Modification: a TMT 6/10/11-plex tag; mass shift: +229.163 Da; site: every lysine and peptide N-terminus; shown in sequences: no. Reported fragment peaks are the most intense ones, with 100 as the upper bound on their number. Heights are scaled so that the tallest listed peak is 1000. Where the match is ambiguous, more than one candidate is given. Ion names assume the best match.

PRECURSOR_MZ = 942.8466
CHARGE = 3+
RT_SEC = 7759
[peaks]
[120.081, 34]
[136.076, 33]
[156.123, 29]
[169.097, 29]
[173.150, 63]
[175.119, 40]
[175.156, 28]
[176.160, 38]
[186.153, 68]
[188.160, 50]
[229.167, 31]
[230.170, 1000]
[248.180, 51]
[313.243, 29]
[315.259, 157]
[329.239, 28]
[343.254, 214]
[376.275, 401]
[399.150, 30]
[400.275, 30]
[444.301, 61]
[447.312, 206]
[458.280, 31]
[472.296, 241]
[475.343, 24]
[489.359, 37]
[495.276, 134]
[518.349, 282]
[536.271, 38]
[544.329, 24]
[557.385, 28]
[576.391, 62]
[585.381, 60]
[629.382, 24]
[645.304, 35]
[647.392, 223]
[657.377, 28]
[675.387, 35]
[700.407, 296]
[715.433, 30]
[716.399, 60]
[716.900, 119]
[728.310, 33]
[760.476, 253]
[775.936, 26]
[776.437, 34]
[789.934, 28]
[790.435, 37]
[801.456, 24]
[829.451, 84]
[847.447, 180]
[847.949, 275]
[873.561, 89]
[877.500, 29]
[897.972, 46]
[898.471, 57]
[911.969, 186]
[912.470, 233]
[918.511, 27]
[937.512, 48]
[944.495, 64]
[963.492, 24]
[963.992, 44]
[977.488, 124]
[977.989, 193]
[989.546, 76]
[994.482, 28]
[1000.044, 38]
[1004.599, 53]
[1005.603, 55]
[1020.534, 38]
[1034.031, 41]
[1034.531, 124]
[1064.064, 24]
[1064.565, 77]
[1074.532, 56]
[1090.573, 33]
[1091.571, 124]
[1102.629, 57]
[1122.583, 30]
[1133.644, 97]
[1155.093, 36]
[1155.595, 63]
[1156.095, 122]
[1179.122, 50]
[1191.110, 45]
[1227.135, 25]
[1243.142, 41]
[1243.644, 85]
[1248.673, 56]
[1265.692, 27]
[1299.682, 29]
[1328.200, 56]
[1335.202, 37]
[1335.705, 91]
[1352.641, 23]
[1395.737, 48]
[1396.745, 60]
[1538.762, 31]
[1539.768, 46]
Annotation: 120.081 F immonium, 230.170 intact tag, 315.259 a1+, 343.254 b1+, 376.275 y1+, 444.301 a2+, 447.312 y2+, 472.296 b2+, 518.349 y3+, 557.385 a3+, 585.381 b3+, 629.382 y4-H2O+, 647.392 y4+, 700.407 b4+, 716.399 b8++, 760.476 y5+, 789.934 b9++, 790.435 b9++ isotope, 801.456 a5+, 829.451 b5+, 847.447 b10++, 847.949 b10++ isotope, 873.561 y6+, 911.969 b11++, 912.470 b11++ isotope, 977.488 b12++, 977.989 b12++ isotope, 1004.599 y7+, 1005.603 y7+ isotope, 1034.031 b13++, 1064.064 y14++, 1074.532 b7+, 1090.573 b14++, 1133.644 y8+, 1155.093 b15++, 1155.595 b15++ isotope, 1156.095 b15++ 2nd isotope, 1248.673 y9+, 1395.737 y10+, 1396.745 y10+ isotope
Candidate sequences:
- IELDENMKFDEMILEAAK, very high, 99%
PTMs: only the fixed ones | Molecular formula: C117[13C]12H211N24[15N]3O38S2 | Precursor error: +0.6 ppm | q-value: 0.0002 | Protein match: Rhea, isoform B (rhea, Q9VSL8) | Species: Drosophila melanogaster | Precursor neutral mass: 2825.518 Da | Order not fixed by the main ion series: N6-M7

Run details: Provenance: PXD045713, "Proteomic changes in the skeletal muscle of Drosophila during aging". Source species: Drosophila melanogaster. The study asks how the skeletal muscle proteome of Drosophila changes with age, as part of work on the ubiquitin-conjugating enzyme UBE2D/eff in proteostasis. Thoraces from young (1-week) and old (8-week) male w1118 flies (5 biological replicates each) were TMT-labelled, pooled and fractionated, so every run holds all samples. The peptides result from digestion with trypsin. Instrument and fragmentation method: Orbitrap Fusion, HCD.